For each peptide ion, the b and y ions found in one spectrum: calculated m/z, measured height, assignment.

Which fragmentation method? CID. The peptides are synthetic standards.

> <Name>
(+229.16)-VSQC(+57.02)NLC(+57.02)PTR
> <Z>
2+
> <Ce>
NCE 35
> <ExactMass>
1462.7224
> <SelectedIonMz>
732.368
329.239,31 [b1]
373.219,14 [y3]
416.271,12 [b2]
524.737,1 [y8^2+]
533.250,16 [y4]
544.329,13 [b3]
568.253,2 [y9^2+]
646.334,11 [y5]
704.360,12 [b4]
760.377,8 [y6]
818.403,19 [b5]
920.408,20 [y7]
931.487,31 [b6]
1048.466,19 [y8]
1091.518,69 [b7]
1135.498,100 [y9]
1289.618,14 [b9]

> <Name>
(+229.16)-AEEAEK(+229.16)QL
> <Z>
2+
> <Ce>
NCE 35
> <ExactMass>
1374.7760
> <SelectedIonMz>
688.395
301.207,21 [b1]
430.250,40 [b2]
538.295,2 [y7^2+]
558.819,73 [b6^2+]
559.292,74 [b3]
617.418,64 [y3]
622.848,100 [b7^2+]
630.330,27 [b4]
746.461,22 [y4]
759.372,56 [b5]
817.498,56 [y5]
946.541,44 [y6]
1075.583,33 [y7]
1116.630,4 [b6]

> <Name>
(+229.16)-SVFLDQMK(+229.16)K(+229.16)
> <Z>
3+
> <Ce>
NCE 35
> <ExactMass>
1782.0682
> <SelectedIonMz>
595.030
317.202,4 [b1]
367.270,2 [y2^2+]
376.276,6 [y1]
416.271,5 [b2]
432.791,4 [y3^2+]
496.820,100 [y4^2+]
554.333,3 [y5^2+]
563.339,7 [b3]
610.875,3 [y6^2+]
676.423,5 [b4]
684.410,12 [y7^2+]
704.407,4 [b8^2+]
733.534,8 [y2]
791.450,49 [b5]
919.509,2 [b6]
1050.549,1 [b7]
1107.660,1 [y5]

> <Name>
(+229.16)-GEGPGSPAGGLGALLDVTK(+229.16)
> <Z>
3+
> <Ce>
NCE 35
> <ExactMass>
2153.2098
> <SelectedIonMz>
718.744
376.276,61 [y1]
416.234,5 [b2]
473.256,5 [b3]
477.323,66 [y2]
576.392,16 [y3]
627.330,3 [b5]
691.419,100 [y4]
804.503,21 [y5]
882.452,13 [b8]
917.587,3 [y6]
996.495,3 [b10]
1109.579,8 [b11]
1237.637,5 [b13]

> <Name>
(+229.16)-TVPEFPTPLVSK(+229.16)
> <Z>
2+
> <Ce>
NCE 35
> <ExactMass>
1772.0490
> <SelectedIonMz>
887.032
331.218,25 [b1]
376.276,8 [y1]
430.286,50 [b2]
463.308,17 [y2]
559.345,2 [y8^2+]
562.376,9 [y3]
656.382,28 [b4]
672.392,4 [y10^2+]
675.460,2 [y4]
721.926,4 [y11^2+]
772.513,34 [y5]
803.450,31 [b5]
873.561,3 [y6]
970.613,62 [y7]
1001.551,10 [b7]
1117.682,23 [y8]
1211.687,4 [b9]
1246.724,3 [y9]
1310.756,7 [b10]
1343.777,100 [y10]
1397.788,3 [b11]
1442.846,8 [y11]

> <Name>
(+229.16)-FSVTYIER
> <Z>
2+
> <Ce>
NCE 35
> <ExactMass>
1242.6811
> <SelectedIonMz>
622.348
175.119,7 [y1]
304.162,5 [y2]
377.239,34 [b1]
417.246,6 [y3]
434.232,2 [y7^2+]
464.271,33 [b2]
563.339,38 [b3]
580.309,15 [y4]
664.387,62 [b4]
681.357,27 [y5]
780.425,23 [y6]
827.450,100 [b5]
867.457,88 [y7]
940.534,70 [b6]
1069.577,100 [b7]

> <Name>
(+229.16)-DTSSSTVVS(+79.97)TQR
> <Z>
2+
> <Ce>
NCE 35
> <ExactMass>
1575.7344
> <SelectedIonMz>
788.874
303.178,5 [y2]
345.197,42 [b1]
404.225,14 [y3]
446.245,8 [b2]
522.740,1 [y9^2+]
533.277,2 [b3]
571.224,11 [y4]
616.780,89 [y11^2+]
620.309,7 [b4]
670.292,31 [y5]
707.341,8 [b5]
769.360,3 [y6]
808.389,5 [b6]
870.408,2 [y7]
907.457,14 [b7]
957.440,4 [y8]
1006.525,14 [b8]
1044.472,2 [y9]
1131.504,11 [y10]
1232.552,35 [y11]
1402.630,100 [b11]

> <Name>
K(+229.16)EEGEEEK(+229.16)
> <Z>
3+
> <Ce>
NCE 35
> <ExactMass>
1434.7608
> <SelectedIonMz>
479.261
244.158,5 [b2^2+]
253.163,2 [y2^2+]
308.679,27 [b3^2+]
317.684,24 [y3^2+]
337.190,3 [b4^2+]
376.276,64 [y1]
382.205,5 [y4^2+]
401.711,43 [b5^2+]
410.716,9 [y5^2+]
466.232,100 [b6^2+]
487.308,19 [b2]
505.318,62 [y2]
530.753,52 [b7^2+]
539.759,1 [y7^2+]
616.350,19 [b3]
634.361,26 [y3]
673.372,7 [b4]
802.414,17 [b5]

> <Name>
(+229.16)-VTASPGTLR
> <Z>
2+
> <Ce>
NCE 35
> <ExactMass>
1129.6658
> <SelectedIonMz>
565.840
175.119,12 [y1]
272.166,2 [y5^2+]
288.203,4 [y2]
329.239,37 [b1]
351.201,1 [y7^2+]
401.725,2 [y8^2+]
430.286,16 [b2]
446.272,3 [y4]
501.323,26 [b3]
543.325,74 [y5]
588.355,60 [b4]
630.357,16 [y6]
685.408,1 [b5]
701.394,23 [y7]
742.430,14 [b6]
802.442,100 [y8]
843.477,31 [b7]
956.561,23 [b8]